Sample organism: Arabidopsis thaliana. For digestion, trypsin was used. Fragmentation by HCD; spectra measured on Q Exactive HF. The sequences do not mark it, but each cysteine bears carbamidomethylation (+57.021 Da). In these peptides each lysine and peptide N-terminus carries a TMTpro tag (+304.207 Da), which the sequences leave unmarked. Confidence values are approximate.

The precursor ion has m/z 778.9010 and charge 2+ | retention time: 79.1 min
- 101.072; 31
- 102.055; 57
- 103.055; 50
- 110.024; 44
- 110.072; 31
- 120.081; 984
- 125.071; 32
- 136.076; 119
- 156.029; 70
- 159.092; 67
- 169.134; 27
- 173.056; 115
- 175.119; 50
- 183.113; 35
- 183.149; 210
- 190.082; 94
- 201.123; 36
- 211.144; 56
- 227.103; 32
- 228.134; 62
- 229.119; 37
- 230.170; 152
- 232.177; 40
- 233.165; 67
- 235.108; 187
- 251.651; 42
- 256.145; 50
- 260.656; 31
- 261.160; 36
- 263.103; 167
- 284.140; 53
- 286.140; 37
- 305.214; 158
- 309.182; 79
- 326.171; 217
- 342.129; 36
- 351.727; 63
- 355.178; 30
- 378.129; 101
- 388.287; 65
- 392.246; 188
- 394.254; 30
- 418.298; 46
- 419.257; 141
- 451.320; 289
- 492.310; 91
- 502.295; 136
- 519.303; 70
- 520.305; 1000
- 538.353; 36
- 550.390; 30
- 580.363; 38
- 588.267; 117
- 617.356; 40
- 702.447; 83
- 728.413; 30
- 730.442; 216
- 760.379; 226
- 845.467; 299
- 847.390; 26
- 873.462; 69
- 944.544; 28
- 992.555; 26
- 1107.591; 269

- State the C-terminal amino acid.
  That is glycine (G).

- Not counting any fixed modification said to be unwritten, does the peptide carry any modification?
  No, there is none to report.

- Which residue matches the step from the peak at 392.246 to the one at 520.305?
  The separation is 128.059, consistent with glutamine (Q) at residue mass 128.059.

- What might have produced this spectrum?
  SQPIDFDFLNG 99%

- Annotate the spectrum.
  [(101.072, "imm Q"), (120.081, "imm F"), (173.056, "y2-NH3"), (183.149, "int(PI-CO)"), (190.082, "y2"), (201.123, "int(ID-CO)"), (211.144, "int(PI)"), (228.134, "int(LN)"), (229.119, "int(ID)"), (233.165, "int(FL-CO)"), (235.108, "int(DF-CO)"), (261.160, "int(FL)"), (263.103, "int(DF)"), (286.140, "y3-NH3"), (305.214, "cleaved tag"), (326.171, "int(PID)"), (378.129, "int(DFD)"), (392.246, "b1"), (492.310, "a2"), (502.295, "b2-H2O"), (520.305, "b2"), (588.267, "int(PIDFD)"), (617.356, "b3"), (702.447, "a4"), (730.442, "b4"), (845.467, "b5")]

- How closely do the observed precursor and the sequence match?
  We calculate m/z 778.8994, so the error is +2.0 ppm.

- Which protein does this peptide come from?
  Transducin/WD40 repeat-like superfamily protein (TWD40-2, F4KIH8), residues 1367 to 1377; the same sequence is also encoded elsewhere (other genes: 6).

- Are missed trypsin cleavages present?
  No missed cleavages.